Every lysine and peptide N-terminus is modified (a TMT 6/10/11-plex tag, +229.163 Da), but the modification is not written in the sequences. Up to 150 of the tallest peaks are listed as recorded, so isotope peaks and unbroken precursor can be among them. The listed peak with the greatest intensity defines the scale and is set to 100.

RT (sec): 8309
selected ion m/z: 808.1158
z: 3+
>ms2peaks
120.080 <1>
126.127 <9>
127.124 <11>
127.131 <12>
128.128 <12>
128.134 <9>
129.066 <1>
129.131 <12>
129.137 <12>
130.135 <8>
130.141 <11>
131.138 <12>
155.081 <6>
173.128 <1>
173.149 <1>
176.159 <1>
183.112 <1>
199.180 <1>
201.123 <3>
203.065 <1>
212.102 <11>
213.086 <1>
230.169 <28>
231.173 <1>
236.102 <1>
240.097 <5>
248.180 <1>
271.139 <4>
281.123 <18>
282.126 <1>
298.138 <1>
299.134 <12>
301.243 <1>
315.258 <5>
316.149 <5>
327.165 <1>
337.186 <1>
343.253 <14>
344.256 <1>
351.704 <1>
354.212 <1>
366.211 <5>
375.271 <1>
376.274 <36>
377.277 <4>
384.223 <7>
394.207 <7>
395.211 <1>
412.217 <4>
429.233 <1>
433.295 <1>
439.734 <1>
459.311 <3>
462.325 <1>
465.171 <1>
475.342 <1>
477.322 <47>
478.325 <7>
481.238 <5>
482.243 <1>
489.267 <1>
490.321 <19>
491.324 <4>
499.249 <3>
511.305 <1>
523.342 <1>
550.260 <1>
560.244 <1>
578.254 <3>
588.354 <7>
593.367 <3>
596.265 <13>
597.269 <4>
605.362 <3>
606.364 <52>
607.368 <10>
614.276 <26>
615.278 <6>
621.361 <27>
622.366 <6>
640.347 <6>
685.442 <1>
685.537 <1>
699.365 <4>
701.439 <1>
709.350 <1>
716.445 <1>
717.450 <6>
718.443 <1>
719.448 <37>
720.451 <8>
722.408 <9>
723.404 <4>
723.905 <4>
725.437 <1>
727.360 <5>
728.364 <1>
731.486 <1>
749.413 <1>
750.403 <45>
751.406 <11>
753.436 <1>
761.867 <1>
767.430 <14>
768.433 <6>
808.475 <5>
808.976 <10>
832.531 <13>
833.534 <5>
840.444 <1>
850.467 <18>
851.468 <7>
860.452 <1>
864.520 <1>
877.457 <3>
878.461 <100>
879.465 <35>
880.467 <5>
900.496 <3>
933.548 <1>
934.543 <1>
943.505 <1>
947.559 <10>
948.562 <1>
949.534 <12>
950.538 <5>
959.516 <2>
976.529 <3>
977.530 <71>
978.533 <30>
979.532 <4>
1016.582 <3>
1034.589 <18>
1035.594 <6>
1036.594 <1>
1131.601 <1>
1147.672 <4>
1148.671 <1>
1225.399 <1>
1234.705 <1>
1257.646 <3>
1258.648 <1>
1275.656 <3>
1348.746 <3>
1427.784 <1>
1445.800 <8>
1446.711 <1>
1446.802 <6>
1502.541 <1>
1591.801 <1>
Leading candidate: IFMEQVPGGSLSDLLETK [very strong, 99%]
Mods: only the fixed ones; Calculated monoisotopic mass: 2421.3231 Da; Mass error: +1.0 ppm; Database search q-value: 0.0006; Precursor neutral mass: 2421.326 Da
Fragment matches:
immonium F 120.08
reporter ion 126.13
reporter ion 127.12
reporter ion 127.13
reporter ion 128.13
reporter ion 128.13
reporter ion 129.13
reporter ion 129.14
reporter ion 130.14
reporter ion 130.14
reporter ion 131.14
int PG 155.08
int SL-28 173.13
int SL-18 183.11
int SL 201.12
int SD 203.07
int PGG 212.10
intact tag 230.17
intact tag 13C 231.17
int LSD-18 298.14
int PGGS 299.13
a1 315.26
int LSD 316.15
b1 343.25
b1 13C 344.26
y1 376.27
y1 13C 377.28
int PGGSL 412.22
int LSDL 429.23
y2-18 459.31
a2 462.33
y2 477.32
y2 13C 478.33
b2 490.32
b2 13C 491.32
int PGGSLS 499.25
y3-18 588.35
a3 593.37
y3 606.36
y3 13C 607.37
b3 621.36
b3 13C 622.37
y4-18 701.44
y4 719.45
y4 13C 720.45
a4 722.41
b4 750.40
b4 13C 751.41
y5 832.53
y5 13C 833.53
a5 850.47
a5 13C 851.47
b5-18 860.45
b5 878.46
b5 13C 879.47
b5 13C2 880.47
y6 947.56
y6 13C 948.56
a6 949.53
a6 13C 950.54
b6-18 959.52
b6 977.53
b6 13C 978.53
b6 13C2 979.53
y7-18 1016.58
y7 1034.59
y7 13C 1035.59
y7 13C2 1036.59
b8 1131.60
y8 1147.67
y8 13C 1148.67
y9 1234.71
b10-18 1257.65
b10-18 13C 1258.65
b10 1275.66
y11 1348.75
y12-18 1427.78
y12 1445.80
y12 13C 1446.80

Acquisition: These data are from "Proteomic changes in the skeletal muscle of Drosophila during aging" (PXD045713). Species sampled: Drosophila melanogaster. Sample conditions: run type: fraction series; strain: w1118; material: thorax (skeletal muscle), male; mixed conditions: age 1 week and 8 weeks; fraction: 4. The protease here was trypsin. Mass spectrometer Orbitrap Fusion, fragmentation HCD.